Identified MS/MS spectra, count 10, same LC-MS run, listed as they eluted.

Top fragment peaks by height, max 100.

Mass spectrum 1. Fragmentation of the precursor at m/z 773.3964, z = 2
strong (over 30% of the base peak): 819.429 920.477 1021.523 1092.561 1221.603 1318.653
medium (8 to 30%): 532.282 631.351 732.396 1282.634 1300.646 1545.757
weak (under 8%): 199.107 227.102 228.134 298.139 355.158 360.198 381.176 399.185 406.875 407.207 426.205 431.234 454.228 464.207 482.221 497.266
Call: VGAPEATTSTVTAQGR
ID confidence: 99%
Other possibilities: none
Theoretical neutral mass: 1544.7794 Da
Intensity explained: 91%
From protein: Pectinesterase (LOC112274258, A0A2K1IRN8)
Residues: 434-449
Residues the ladder does not order: V1-A3, Q14-R16
Assignments: 360.198 y3+ +QGR; 431.234 y4+ +A; 532.282 y5+ +T; 631.351 y6+ +V; 732.396 y7+ +T; 819.429 y8+ +S; 920.477 y9+ +T; 1021.523 y10+ +T; 1092.561 y11+ +A; 1221.603 y12+ +E; 1318.653 y13+ +P; 228.134 b3+ +VGA; 454.228 b5+ +PE; 1300.646 y13-H2O+; 199.107 int(PE-CO); 227.102 int(PE); 298.139 int(APE); 355.158 int(GAPE); 399.185 int(PEAT)

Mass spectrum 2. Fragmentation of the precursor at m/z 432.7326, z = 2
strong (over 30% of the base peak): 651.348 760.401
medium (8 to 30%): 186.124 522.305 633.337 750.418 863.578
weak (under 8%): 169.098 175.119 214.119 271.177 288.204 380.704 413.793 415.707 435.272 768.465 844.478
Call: NVESFIR
ID confidence: 99%
Other possibilities: none
Theoretical neutral mass: 863.4501 Da
Intensity explained: 76%
From protein: Mitochondrial glycoprotein (LOC112289601, A9STW5)
Residues: 240-246
Residues the ladder does not order: none
Assignments: 175.119 y1+ +R; 288.204 y2+ +I; 435.272 y3+ +F; 522.305 y4+ +S; 651.348 y5+ +E; 750.418 y6+ +V; 214.119 b2+ +NV; 271.177 y2-NH3+; 633.337 y5-H2O+; 186.124 a2+

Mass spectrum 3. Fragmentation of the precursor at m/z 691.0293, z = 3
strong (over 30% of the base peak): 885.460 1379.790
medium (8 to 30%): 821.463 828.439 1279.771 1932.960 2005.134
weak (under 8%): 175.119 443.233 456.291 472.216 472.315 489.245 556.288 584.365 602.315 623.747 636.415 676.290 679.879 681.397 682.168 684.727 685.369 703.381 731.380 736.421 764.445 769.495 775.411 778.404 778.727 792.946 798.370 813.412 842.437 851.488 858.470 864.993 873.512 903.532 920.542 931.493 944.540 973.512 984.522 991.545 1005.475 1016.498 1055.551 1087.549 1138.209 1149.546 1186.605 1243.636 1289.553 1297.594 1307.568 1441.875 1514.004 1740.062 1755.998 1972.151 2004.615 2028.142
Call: QGFGVITQGQAVGPM(ox)QPIAR
ID confidence: 90%
Other possibilities: none
Theoretical neutral mass: 2070.0680 Da
Intensity explained: 30%
From protein: Suppressor of forked domain-containing protein (LOC112280460, A0A7I4DGG8)
Residues: 681-700
Residues the ladder does not order: Q1-V5, I6-T7, Q8-Q10, M15-Q16, P17-A19
Assignments: 175.119 y1+ +R; 456.291 y4+ +PIA; 731.380 y6+ +M(ox)Q; 828.439 y7+ +P; 885.460 y8+ +G; 443.233 y8++; 984.522 y9+ +V; 1055.551 y10+ +A; 489.245 b5+; 703.381 b7+ +IT; 1016.498 b10+ +QGQ; 1087.549 b11+ +A; 1186.605 b12+ +V; 1243.636 b13+ +G; 821.463 y8-CH4SO+; 472.216 b5-NH3+; 685.369 b7-H2O+; 813.412 b8-H2O+

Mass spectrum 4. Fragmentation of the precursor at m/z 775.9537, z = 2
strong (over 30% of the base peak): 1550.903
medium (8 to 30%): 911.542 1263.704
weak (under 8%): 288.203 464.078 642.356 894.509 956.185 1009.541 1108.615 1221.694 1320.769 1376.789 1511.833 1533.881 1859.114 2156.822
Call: NVVLVDIRPQELR
ID confidence: 90%
Other possibilities: none
Theoretical neutral mass: 1549.8940 Da
Intensity explained: 88%
From protein: Rhodanese domain-containing protein (LOC112282921, A0A7I4DPW0)
Residues: 457-469
Residues the ladder does not order: N1-D6, I7-R8, P9-E11
Assignments: 288.203 y2+ +LR; 642.356 y5+ +PQE; 911.542 y7+ +IR; 1263.704 b11+; 1376.789 b12+ +L; 894.509 y7-NH3+; 1009.541 y8-NH3+; 1108.615 y9-NH3+; 1221.694 y10-NH3+; 1320.769 y11-NH3+; 1550.903 precursor+

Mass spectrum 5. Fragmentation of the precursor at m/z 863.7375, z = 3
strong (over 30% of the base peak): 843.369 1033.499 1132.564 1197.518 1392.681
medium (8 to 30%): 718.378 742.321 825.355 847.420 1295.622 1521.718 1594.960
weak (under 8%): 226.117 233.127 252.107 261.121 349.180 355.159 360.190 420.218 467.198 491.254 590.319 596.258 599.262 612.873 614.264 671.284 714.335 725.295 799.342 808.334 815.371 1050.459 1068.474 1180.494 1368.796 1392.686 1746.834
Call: NHNTFGATPQEPYVWEQVAASSR
ID confidence: 90%
Other possibilities: none
Theoretical neutral mass: 2588.2044 Da
Intensity explained: 71%
From protein: alpha-glucosidase (LOC112275118, A0A2K1L2X1)
Residues: 637-659
Residues the ladder does not order: N1-H2, N3-T4, P9-Q10, S21-R23
Assignments: 349.180 y3+ +SSR; 420.218 y4+ +A; 491.254 y5+ +A; 590.319 y6+ +V; 718.378 y7+ +Q; 847.420 y8+ +E; 1033.499 y9+ +W; 1132.564 y10+ +V; 1295.622 y11+ +Y; 1392.686 y12+ +P; 1521.718 y13+ +E; 1746.834 y15+ +PQ; 252.107 b2+ +NH; 467.198 b4+ +NT; 614.264 b5+ +F; 671.284 b6+ +G; 742.321 b7+ +A; 843.369 b8+ +T; 1068.474 b10+ +PQ; 1197.518 b11+ +E; 599.262 b11++; 596.258 b5-H2O+; 725.295 b7-NH3+; 825.355 b8-H2O+; 1050.459 b10-H2O+; 1180.494 b11-NH3+; 815.371 a8+; 226.117 int(PQ); 233.127 int(PY-CO); 261.121 int(PY); 355.159 int(PQE); 360.190 int(PYV); 714.335 int(PQEPYV)

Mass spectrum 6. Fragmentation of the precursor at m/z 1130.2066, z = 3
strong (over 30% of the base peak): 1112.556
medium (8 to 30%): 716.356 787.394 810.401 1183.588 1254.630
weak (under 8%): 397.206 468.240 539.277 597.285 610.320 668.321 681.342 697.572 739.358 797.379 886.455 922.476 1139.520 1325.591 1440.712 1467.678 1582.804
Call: EAPVAEAAAPEAAVAEEVNEGEAAPEVAPEVESR
ID confidence: 90%
Other possibilities: none
Theoretical neutral mass: 3387.5954 Da
Intensity explained: 88%
Residues the ladder does not order: E1-V4, P10-E20, G21-E22, P25-E26, P29-R34
Assignments: 716.356 y6+; 787.394 y7+ +A; 886.455 y8+ +V; 1112.556 y10+ +PE; 1183.588 y11+ +A; 1254.630 y12+ +A; 1440.712 y14+ +GE; 397.206 b4+; 468.240 b5+ +A; 597.285 b6+ +E; 668.321 b7+ +A; 739.358 b8+ +A; 810.401 b9+ +A; 539.277 int(PVAEAA)

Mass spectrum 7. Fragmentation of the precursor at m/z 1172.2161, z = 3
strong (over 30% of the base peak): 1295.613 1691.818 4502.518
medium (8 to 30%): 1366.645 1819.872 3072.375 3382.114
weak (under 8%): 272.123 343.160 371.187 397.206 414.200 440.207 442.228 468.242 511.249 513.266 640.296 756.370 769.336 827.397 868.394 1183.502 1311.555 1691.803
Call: VAEAAAPEAAAAEEVEADGAPEVAPEEIAHEVESR
ID confidence: 90%
Other possibilities: none
Theoretical neutral mass: 3513.6383 Da
Intensity explained: 45%
From protein: Uncharacterized protein (LOC112274277, A0A2K1IR35)
Residues: 2028-2062
Residues the ladder does not order: V1-A4, P7-D18, G19-A20, P21-V23, P25-I28, H30-R35
Assignments: 756.370 y6+; 827.397 y7+ +A; 414.200 y7++; 1295.613 y11+; 1366.645 y12+ +A; 1691.818 y15+ +PEV; 1819.872 y17+ +GA; 371.187 b4+; 442.228 b5+ +A; 513.266 b6+ +A; 272.123 int(AEA); 343.160 int(AEAA); 397.206 int(APEV); 511.249 int(PEAAAA)

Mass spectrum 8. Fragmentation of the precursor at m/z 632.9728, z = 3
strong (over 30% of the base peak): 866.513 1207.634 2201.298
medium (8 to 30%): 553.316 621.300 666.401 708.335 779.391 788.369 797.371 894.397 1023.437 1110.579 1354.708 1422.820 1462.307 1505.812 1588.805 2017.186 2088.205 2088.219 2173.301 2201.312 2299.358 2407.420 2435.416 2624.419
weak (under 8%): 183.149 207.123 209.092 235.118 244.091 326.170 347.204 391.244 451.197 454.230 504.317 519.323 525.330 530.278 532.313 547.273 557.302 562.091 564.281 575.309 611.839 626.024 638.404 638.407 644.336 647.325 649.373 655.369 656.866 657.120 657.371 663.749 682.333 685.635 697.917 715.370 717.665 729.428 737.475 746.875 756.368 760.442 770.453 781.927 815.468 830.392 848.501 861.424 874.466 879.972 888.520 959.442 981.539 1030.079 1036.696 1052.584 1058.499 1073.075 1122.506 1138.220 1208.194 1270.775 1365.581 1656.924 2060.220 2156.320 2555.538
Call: (pyro)-QPIPIDQVEDASGIM(ox)ER
ID confidence: 90%
Other possibilities: none
Theoretical neutral mass: 1895.8935 Da
Intensity explained: 17%
From protein: glutamate synthase (ferredoxin) (LOC112286024, A0A7I4EPB0)
Residues: 958-974
Residues the ladder does not order: Q1-P2, P4-I5, D6-Q7, D10-A11, M15-R17
Assignments: 451.197 y3+ +M(ox)ER; 564.281 y4+ +I; 621.300 y5+ +G; 708.335 y6+ +S; 894.397 y8+ +DA; 1023.437 y9+ +E; 1122.506 y10+ +V; 1365.581 y12+ +DQ; 788.369 y14++ +PI; 209.092 b2+ +(pyro)-QP; 532.313 b5+ +IPI; 874.466 b8+ +DQV; 557.302 y5-CH4SO+; 644.336 y6-CH4SO+; 715.370 y7-CH4SO+; 959.442 y9-CH4SO+; 756.368 y14-CH4SO++; 504.317 a5+

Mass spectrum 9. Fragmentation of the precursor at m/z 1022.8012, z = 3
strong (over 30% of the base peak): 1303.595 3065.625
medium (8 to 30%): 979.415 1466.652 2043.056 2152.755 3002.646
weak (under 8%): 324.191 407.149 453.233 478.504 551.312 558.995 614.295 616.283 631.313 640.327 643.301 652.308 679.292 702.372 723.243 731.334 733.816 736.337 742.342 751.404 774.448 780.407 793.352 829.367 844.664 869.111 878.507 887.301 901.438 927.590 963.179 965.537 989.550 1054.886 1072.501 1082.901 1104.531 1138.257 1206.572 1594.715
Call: (pyro)-QLVEYDQPVGM(ox)GGVQYPNLGEGGGGNEFR
ID confidence: 90%
Other possibilities: none
Theoretical neutral mass: 3065.3825 Da
Intensity explained: 47%
From protein: Nuclear cap-binding protein subunit 2 (LOC112294454, A0A7I4BAG9)
Residues: 158-186
Residues the ladder does not order: Q1-V3, Y5-D6, P8-V14, N18-L19, G20-E21, G23-R29
Assignments: 736.337 y7+; 793.352 y8+ +G; 979.415 y10+ +GE; 1206.572 y12+ +NL; 1303.595 y13+ +P; 652.308 y13++; 1466.652 y14+ +Y; 1594.715 y15+ +Q; 1104.531 y22++; 324.191 b3+ +(pyro)-QLV; 453.233 b4+ +E; 731.334 b6+ +YD; 643.301 y13-H2O++; 1072.501 y22-CH4SO++

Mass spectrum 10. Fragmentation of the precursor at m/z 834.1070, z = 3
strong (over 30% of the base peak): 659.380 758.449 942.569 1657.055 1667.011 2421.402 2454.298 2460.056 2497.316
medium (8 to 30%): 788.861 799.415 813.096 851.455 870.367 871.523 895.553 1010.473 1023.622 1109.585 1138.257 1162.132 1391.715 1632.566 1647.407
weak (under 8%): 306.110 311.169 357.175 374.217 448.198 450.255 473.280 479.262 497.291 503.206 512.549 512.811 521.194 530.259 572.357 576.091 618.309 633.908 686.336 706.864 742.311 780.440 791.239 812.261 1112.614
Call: VGAEITDLPNVSGASM(ox)ALVSVVQAR
ID confidence: 90%
Other possibilities: none
Theoretical neutral mass: 2499.3003 Da
Intensity explained: 30%
From protein: Dolichyl-diphosphooligosaccharide--protein glycosyltransferase 48 kDa subunit (LOC112276933, A9SFI1)
Residues: 217-241
Residues the ladder does not order: V1-E4, I5-D7, P9-V11, S12-M16, Q23-R25
Assignments: 374.217 y3+ +QAR; 473.280 y4+ +V; 572.357 y5+ +V; 659.380 y6+ +S; 758.449 y7+ +V; 871.523 y8+ +L; 942.569 y9+ +A; 1391.715 y14+; 851.455 y17++ +PNV; 357.175 b4+; 686.336 b7+ +ITD; 799.415 b8+ +L; 1109.585 b11+ +PNV; 306.110 int(ASM(ox)); 311.169 int(PNV)

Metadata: Origin (species): Physcomitrium patens. The protein sample was treated with trypsin for digestion. Instrument | LTQ Orbitrap Velos.